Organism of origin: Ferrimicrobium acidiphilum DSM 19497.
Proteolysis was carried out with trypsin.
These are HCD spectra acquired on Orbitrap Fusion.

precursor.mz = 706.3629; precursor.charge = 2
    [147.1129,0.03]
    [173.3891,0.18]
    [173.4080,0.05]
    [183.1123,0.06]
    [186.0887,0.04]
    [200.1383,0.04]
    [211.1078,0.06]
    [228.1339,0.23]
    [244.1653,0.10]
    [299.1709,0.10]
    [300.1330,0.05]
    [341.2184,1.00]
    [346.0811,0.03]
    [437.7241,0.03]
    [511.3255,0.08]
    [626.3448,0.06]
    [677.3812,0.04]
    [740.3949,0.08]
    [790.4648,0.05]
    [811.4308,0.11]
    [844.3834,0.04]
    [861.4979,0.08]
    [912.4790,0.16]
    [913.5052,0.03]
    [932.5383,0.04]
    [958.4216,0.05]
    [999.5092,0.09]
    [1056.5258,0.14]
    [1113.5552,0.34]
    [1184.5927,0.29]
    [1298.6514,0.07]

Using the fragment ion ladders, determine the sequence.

At charge 2+, a precursor m/z of 706.3629 gives a neutral mass of 1410.711 Da.

y ladder, starting at 19.018 for water plus a proton, read from the C-terminus:
y1 147.1129: +128.0951 = K
y2 244.1653: +97.0524 = P
y3 341.2184: +97.0531 = P
y5 511.3255: +170.1071 = a gap consistent with A + V, or G + L/I
y6 626.3448: +115.0193 = a mass that would fit D
y7 740.3949: +114.0501 = N
y8 811.4308: +71.0359 = A
y9 912.4790: +101.0482 = T
y10 999.5092: +87.0302 = S
y11 1056.5258: +57.0166 = G
y12 1113.5552: +57.0294 = G
y13 1184.5927: +71.0375 = A
What is left from the last y ion to MH+: 227.13 = a gap consistent with A + R, or L/I + N, or Q + V

Stepping through the b ions from the N-terminus, beginning from a proton (1.007):
b2 228.1339: +227.1266 = a gap consistent with A + R, or L/I + N, or Q + V
b3 299.1709: +71.0370 = A
b ion 958.4216: +659.2507 = an unread stretch

b 958.4216 plus y 511.3255 differs from the neutral mass plus two protons by 57.02 = G
b 958.4216 plus y 341.2184 differs from the neutral mass plus two protons by 113.09 = L/I

Putting the steps together: {227.1266}AGGSTAN{115.0193}GLPPK. This is not a full sequence. Each L may be isoleucine.

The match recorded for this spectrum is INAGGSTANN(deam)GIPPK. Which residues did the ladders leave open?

- IN: calculated 227.127, observed 227.1266
- N(deam): calculated 115.027, observed 115.0193
The peptide's calculated mass is 1410.710 Da.

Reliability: good
Fragment annotation: 341.2184 [y3] | 1113.5552 [y12] | 1184.5927 [y13] | 228.1339 [b2] | 912.4790 [y9] | 1056.5258 [y11] | 811.4308 [y8] | 299.1709 [b3] | 244.1653 [y2] | 999.5092 [y10] | 740.3949 [y7] | 511.3255 [y5] | 626.3448 [y6] | 211.1078 [b2-NH3] | 958.4216 [b11] | 300.1330 [internal NAGG] | 200.1383 [a2] | 186.0887 [internal NA] | 147.1129 [y1]